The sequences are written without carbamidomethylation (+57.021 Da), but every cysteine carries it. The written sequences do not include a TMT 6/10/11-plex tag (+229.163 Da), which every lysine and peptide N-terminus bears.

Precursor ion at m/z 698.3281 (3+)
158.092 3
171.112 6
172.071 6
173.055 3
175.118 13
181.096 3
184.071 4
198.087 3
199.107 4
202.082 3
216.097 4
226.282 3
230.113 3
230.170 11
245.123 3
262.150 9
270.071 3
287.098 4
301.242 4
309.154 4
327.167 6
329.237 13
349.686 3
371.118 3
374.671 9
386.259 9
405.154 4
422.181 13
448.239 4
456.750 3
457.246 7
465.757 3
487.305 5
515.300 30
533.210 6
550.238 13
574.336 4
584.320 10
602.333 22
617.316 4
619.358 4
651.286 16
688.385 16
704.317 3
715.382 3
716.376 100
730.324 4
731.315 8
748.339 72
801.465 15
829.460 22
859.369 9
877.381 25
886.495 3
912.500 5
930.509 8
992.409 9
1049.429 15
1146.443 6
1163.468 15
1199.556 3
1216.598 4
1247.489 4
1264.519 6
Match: VGESNLTNGDEPTQCSR
Assignment confidence: almost certain
PTMs: only the fixed ones
Molecular formula: C80[13C]4H138N25[15N]O34S
Backbone bonds with an ion: 16 of 16
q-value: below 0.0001
Neutral mass: 2091.962 Da
Residues whose order the peaks leave open: none
Peak labels:
158.092 3 y1-NH3
171.112 6 PT-CO internal
172.071 6 NG internal
173.055 3 GD internal
175.118 13 y1
181.096 3 PT-H2O internal
184.071 4 SN-H2O internal
198.087 3 TN-H2O internal
199.107 4 PT internal
202.082 3 SN internal
216.097 4 TN internal
226.282 3 unassigned
230.113 3 TQ internal
230.170 11 tag ion
245.123 3 y2-NH3
262.150 9 y2
270.071 3 unassigned
287.098 4 NGD internal
301.242 4 a1
309.154 4 PTQ-H2O internal
327.167 6 PTQ internal
329.237 13 b1
349.686 3 unassigned
371.118 3 unassigned
374.671 9 y6++
386.259 9 b2
405.154 4 y3-NH3
422.181 13 y3
448.239 4 unassigned
456.750 3 unassigned
457.246 7 unassigned
465.757 3 unassigned
487.305 5 a3
515.300 30 b3
533.210 6 y4-NH3
550.238 13 y4
574.336 4 a4
584.320 10 b4-H2O
602.333 22 b4
617.316 4 unassigned
619.358 4 unassigned
651.286 16 y5
688.385 16 a5
704.317 3 unassigned
715.382 3 unassigned
716.376 100 b5
730.324 4 y6-H2O
731.315 8 y6-NH3
748.339 72 y6
801.465 15 a6
829.460 22 b6
859.369 9 y7-H2O
877.381 25 y7
886.495 3 unassigned
912.500 5 b7-H2O
930.509 8 b7
992.409 9 y8
1049.429 15 y9
1146.443 6 y10-NH3
1163.468 15 y10
1199.556 3 unassigned
1216.598 4 b10
1247.489 4 y11-NH3
1264.519 6 y11

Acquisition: The biological source of the sample is Homo sapiens. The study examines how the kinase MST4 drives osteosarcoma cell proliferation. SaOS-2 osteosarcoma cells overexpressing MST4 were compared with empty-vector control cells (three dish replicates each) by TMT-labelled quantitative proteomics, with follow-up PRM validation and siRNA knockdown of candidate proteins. The sample: strain: SaOS-2; material: osteosarcoma cells; tmt mix: MST4 overexpression and empty vector control, three replicates each. Cleaved with trypsin. Tandem mass spectra were obtained on Orbitrap Fusion by means of HCD fragmentation.